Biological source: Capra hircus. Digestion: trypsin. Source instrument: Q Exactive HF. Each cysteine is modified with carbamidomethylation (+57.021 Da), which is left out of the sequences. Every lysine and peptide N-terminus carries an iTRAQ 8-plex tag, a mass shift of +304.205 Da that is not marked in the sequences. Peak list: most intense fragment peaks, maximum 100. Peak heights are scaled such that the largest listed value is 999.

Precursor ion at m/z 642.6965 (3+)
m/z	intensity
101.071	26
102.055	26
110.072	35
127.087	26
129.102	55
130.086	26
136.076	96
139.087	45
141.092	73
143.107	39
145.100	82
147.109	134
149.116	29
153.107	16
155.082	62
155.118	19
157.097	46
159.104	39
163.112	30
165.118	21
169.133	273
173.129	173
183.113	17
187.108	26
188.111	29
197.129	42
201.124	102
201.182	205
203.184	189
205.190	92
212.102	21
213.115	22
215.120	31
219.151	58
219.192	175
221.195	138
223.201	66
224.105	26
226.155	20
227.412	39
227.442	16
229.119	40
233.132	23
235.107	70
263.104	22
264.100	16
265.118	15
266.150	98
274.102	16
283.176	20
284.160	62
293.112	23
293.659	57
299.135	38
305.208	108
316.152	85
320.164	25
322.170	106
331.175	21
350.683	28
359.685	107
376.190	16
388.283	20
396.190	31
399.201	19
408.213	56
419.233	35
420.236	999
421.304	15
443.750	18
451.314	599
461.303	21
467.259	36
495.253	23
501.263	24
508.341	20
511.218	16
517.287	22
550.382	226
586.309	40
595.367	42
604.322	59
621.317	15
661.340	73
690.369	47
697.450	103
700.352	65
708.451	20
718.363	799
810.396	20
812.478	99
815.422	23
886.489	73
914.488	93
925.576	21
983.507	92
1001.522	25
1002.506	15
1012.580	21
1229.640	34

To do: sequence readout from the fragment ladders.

Precursor m/z 642.6965 at 3+ works out to 1925.068 Da neutral mass.

Beginning at water plus a proton (19.018), read the y ions from the C-terminus:
y1 451.314: +432.296 = K(+304.21)
y2 550.382: +99.068 = V
y3 697.450: +147.068 = F
y4 812.478: +115.028 = D
y5 925.576: +113.098 = L/I
Remainder from the last y ion to MH+: 1000.50 = a stretch of undetermined residues

b ladder, starting at 1.007 for a proton, read from the N-terminus:
b1 420.236: +419.229 = D with the terminal +304.21
b2 517.287: +97.051 = P
b3 604.322: +87.035 = S
b4 661.340: +57.018 = G
b5 718.363: +57.023 = G
b6 815.422: +97.059 = P
b7 914.488: +99.066 = V
b8 1001.522: +87.034 = S
b10 1229.640: +228.118 = a gap, perhaps D + L/I, or E + V
Gap from the last b ion to MH+ - H2O: 678.42 = a stretch of undetermined residues

So the match is DPSGGPVSLDFVK, and its mass works out to 1925.072 Da. The ladders do not distinguish L from I.

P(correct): 99%
Assigned peaks:
| m/z | ion |
|---|---|
| 451.314 | y1 |
| 550.382 | y2 |
| 697.450 | y3 |
| 812.478 | y4 |
| 925.576 | y5 |
| 1012.580 | y6 |
| 420.236 | b1 |
| 517.287 | b2 |
| 604.322 | b3 |
| 661.340 | b4 |
| 718.363 | b5 |
| 815.422 | b6 |
| 914.488 | b7 |
| 1001.522 | b8 |
| 1229.640 | b10 |
| 586.309 | b3-H2O |
| 700.352 | b5-H2O |
| 983.507 | b8-H2O |
| 690.369 | a5 |
| 886.489 | a7 |
| 127.087 | int GP-CO |
| 155.082 | int GP |
| 169.133 | int PV-CO |
| 173.129 | int SL-CO |
| 183.113 | int SL-H2O |
| 187.108 | int VS |
| 197.129 | int PV |
| 201.124 | int SL |
| 212.102 | int GGP |
| 229.119 | int LD |
| 235.107 | int DF-CO |
| 263.104 | int DF |
| 266.150 | int PVS-H2O |
| 284.160 | int PVS |
| 299.135 | int PSGG |
| 495.253 | int PSGGPV |
| 305.208 | cleaved tag |